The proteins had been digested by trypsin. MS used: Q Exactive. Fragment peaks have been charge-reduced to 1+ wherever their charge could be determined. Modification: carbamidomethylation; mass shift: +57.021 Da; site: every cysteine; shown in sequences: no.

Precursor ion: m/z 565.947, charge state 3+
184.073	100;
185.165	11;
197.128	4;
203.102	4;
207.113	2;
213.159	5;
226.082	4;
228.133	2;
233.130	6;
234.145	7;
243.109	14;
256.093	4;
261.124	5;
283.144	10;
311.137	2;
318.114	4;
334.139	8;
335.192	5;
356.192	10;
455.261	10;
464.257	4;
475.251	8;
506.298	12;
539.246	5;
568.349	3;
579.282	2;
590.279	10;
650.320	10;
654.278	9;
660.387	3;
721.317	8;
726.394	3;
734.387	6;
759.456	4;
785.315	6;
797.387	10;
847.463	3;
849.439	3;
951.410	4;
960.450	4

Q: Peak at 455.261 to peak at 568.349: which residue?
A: Between the peaks lies a gap of 113.088, matching leucine or isoleucine (L/I), for which the residue mass is 113.084.

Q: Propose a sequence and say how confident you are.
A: VINQILTEMDGM[Oxidation]STK [very strong, 99%]

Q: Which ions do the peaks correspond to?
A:
| m/z | ion |
|---|---|
| 185.165 | a2 |
| 455.261 | b4 |
| 590.279 | y6-CH4SO |
| 654.278 | y6 |
| 721.317 | y7-CH4SO |
| 475.251 | y5-CH4SO |
| 785.315 | y7 |
| 213.159 | b2 |
| 335.192 | y3 |
| 539.246 | y5 |
| 261.124 | y5-H2O++ |
| 951.410 | y9-CH4SO |
| 568.349 | b5 |